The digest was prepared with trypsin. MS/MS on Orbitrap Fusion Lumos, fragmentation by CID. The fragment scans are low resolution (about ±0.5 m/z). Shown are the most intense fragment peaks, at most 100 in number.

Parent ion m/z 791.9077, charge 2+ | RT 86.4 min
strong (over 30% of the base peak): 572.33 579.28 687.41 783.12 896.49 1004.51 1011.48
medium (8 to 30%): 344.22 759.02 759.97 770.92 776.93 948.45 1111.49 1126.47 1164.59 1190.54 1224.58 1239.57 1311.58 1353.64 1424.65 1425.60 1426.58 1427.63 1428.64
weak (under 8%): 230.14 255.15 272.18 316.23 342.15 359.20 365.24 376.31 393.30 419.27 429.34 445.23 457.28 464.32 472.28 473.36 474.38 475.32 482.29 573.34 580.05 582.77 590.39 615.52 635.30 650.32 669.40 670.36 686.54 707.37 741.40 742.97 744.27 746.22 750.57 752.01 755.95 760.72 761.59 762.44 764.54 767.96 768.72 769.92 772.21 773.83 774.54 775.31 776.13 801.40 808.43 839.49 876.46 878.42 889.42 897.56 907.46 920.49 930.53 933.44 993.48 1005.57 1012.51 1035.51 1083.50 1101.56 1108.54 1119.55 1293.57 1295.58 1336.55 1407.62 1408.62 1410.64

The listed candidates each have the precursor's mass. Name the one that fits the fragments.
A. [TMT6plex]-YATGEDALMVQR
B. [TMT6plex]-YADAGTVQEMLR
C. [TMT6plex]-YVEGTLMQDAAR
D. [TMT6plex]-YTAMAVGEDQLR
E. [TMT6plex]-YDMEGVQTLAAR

B, i.e. [TMT6plex]-YADAGTVQEMLR.

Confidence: near certain, 99%
Fragment matches: 1004.51 = y9, 579.28 = b3, 783.12 = precursor-H2O++, 1190.54 = y11, 1164.59 = b9, 1408.62 = b11, 1119.55 = y10, 907.46 = b7, 933.44 = y8, 393.30 = b1, 1035.51 = b8, 464.32 = b2, 808.43 = b6, 650.32 = b4, 1295.58 = b10, 1005.57 = y9 isotope, 419.27 = y3, 1101.56 = y10-H2O, 775.31 = y6, 889.42 = b7-H2O, 707.37 = b5, 365.24 = a1